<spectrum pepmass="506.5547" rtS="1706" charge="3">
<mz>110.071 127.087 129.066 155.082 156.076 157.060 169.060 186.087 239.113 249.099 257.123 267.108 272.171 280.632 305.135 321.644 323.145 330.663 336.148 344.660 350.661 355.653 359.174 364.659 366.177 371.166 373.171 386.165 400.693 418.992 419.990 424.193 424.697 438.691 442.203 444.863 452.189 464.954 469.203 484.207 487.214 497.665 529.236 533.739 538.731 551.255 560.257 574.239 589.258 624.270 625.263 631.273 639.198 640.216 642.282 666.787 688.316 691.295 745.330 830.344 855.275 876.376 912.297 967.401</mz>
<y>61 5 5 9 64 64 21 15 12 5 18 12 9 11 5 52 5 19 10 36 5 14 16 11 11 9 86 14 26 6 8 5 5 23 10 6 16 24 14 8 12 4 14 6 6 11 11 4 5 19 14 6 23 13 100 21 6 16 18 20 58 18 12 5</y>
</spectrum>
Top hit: GQHEVHGMP(ox)SANTH
Match confidence: confident, 99%
PTMs: oxidation on P9
Formula: C61H92N22O22S
Theoretical neutral mass: 1516.6477 Da
Share of listed intensity explained: 67%
Protein's organism: Homo sapiens
Fragment ions:
110.071,H immonium
129.066,y_2++
156.076,y_1+
169.060,b_2-NH3+
186.087,b_2+
239.113,y_2-H2O+
249.099,int HE-H2O
257.123,y_2+
267.108,int HE
305.135,b_3-H2O+
321.644,y_6++
323.145,b_3+
336.148,b_6-NH3++
344.660,b_6++
364.659,b_7-NH3++
366.177,int HEV
371.166,y_3+
373.171,b_7++
386.165,int P(ox)SAN
424.193,y_4-H2O+
438.691,b_8++
442.203,y_4+
444.863,y_12+++
452.189,b_4+
484.207,y_9++
487.214,int P(ox)SANT
529.236,y_5+
533.739,y_10++
538.731,b_10++
551.255,b_5+
589.258,y_11-H2O++
624.270,y_6-H2O+
631.273,b_12++
642.282,y_6+
666.787,y_12++
688.316,b_6+
745.330,b_7+
830.344,y_8+
876.376,b_8+
967.401,y_9+

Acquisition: Source organism: Homo sapiens. The method of fragmentation was HCD.